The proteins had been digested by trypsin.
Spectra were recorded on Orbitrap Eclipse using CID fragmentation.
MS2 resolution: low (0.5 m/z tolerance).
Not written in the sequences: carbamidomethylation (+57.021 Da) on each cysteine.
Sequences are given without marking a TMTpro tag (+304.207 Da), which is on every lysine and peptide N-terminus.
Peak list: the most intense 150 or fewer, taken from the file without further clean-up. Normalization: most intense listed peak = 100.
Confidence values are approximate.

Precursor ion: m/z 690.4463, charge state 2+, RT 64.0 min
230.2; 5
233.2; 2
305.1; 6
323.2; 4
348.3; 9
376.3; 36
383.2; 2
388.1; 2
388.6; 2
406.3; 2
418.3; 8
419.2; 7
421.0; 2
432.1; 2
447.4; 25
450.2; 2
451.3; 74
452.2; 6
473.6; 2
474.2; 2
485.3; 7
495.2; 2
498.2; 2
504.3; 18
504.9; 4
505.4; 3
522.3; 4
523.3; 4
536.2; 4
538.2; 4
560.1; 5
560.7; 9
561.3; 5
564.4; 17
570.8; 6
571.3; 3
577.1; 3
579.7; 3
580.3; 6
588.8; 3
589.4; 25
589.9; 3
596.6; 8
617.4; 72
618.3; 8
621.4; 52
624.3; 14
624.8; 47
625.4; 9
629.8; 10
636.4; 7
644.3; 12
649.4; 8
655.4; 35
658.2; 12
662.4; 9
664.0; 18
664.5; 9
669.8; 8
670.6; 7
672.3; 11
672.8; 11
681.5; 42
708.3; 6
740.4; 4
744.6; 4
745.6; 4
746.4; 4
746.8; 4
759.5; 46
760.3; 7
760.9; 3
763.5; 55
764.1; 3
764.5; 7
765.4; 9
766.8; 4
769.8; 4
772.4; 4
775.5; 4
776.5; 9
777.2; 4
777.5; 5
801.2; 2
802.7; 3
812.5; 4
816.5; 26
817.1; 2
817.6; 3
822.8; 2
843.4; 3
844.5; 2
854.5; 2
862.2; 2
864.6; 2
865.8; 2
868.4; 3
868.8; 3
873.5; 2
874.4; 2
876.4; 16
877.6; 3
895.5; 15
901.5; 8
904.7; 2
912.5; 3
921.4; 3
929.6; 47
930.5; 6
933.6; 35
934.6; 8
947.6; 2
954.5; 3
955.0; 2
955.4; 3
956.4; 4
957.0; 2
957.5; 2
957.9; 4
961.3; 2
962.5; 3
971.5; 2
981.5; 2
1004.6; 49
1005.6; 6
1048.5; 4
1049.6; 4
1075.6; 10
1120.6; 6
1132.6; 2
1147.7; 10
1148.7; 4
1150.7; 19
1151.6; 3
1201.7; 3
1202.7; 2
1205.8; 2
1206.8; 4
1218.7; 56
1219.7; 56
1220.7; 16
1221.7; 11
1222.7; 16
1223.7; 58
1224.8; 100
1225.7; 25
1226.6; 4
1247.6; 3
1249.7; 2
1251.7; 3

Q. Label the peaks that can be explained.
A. a1+ = 348.3, b1+ = 376.3, b2+ = 447.4, y1+ = 451.3, y1+ isotope = 452.2, b3+ = 504.3, y2+ = 564.4, a4+ = 589.4, b4+ = 617.4, b4+ isotope = 618.3, y3+ = 621.4, p-H2O++ = 681.5, y5-NH3+ = 746.4, b6+ = 759.5, b6+ isotope = 760.3, y5+ = 763.5, b7+ = 816.5, y6+ = 876.4, y6+ isotope = 877.6, b8+ = 929.6, b8+ isotope = 930.5, y7+ = 933.6, y7+ isotope = 934.6, y8+ = 1004.6, y8+ isotope = 1005.6

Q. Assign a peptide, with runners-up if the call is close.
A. AAGIAAGIK (very high)

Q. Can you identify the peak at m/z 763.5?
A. m/z 763.5 is assigned as y5+, that is, the last 5 residues (AAGIK), charge 1+.

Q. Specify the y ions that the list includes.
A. y1, y2, y3, y5, y6, y7 and y8.